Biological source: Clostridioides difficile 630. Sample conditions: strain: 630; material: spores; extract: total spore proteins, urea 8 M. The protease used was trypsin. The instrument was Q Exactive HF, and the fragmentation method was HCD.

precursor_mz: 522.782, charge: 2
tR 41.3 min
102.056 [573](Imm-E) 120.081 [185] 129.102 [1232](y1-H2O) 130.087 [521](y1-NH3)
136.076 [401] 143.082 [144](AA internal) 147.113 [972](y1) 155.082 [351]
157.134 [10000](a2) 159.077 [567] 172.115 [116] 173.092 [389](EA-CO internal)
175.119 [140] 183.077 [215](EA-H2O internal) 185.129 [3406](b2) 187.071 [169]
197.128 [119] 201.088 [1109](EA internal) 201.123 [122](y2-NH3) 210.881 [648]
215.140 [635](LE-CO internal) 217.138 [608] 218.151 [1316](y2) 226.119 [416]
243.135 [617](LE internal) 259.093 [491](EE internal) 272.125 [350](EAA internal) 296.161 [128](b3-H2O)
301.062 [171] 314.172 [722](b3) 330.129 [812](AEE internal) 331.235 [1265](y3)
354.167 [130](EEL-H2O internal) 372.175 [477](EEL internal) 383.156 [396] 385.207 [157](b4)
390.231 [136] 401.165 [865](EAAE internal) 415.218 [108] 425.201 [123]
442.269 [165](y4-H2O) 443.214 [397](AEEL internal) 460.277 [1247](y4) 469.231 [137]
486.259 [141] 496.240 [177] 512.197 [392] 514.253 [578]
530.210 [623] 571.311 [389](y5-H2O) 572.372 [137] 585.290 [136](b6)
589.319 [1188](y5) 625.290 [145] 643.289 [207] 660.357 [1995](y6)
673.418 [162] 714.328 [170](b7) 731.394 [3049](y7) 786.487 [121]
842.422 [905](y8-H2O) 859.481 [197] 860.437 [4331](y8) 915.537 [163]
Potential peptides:
#1 ALEAAEELAK (0.99)
Molecular formula: C45H77N11O17 | Theoretical neutral mass: 1043.5499 Da | Bond coverage: 8 of 9 | From protein: Transketolase, central and C-terminal (Sedoheptulose-7-phosphate:D-glyceraldehyde-3-phosphate glycolaldehydetransferase) (tkt', Q185J5) | Location: 201-210 | Observed mass: 1043.549 Da | Stretches of unproven order: A1-L2